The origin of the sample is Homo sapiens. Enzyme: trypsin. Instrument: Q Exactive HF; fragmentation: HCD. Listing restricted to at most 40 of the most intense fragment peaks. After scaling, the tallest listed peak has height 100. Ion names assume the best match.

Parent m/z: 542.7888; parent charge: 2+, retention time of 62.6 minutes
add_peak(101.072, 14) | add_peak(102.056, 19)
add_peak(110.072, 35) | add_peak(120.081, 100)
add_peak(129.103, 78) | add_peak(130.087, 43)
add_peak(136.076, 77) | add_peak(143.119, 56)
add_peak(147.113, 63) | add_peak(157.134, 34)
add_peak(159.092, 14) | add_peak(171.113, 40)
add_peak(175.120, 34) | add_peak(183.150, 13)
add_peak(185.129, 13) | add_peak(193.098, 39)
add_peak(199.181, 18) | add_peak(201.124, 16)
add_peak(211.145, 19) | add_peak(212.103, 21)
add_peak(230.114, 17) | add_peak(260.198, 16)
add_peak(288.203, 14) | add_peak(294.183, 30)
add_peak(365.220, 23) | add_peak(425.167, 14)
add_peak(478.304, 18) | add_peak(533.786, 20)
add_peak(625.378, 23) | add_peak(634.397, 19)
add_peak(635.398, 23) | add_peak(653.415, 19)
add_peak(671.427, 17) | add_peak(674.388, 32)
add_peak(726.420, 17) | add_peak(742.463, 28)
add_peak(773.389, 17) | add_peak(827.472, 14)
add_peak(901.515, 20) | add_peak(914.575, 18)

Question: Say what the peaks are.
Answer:
- y1 +K, 147.113
- y2 +F, 294.183
- y3 +A, 365.220
- y4 +L, 478.304
- y5 +F, 625.378
- y6 +T, 726.420
- y7 +T, 827.472
- y1-18, 129.103
- y1-17, 130.087
- b7-18, 773.389
- a1, 101.072
- a2, 230.114
- p-18^2+, 533.786
- imm E, 102.056
- imm F, 120.081

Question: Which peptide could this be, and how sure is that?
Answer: QETTFLAFK
Reliability: 99%

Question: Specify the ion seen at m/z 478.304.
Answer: m/z 478.304 is identified as y4, representing the last 4 residues (LAFK), charge 1+.

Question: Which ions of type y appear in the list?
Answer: y1, y2, y3, y4, y5, y6 and y7.

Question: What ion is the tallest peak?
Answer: The peak at m/z 120.081 is the ion imm F, which here means the immonium ion of phenylalanine.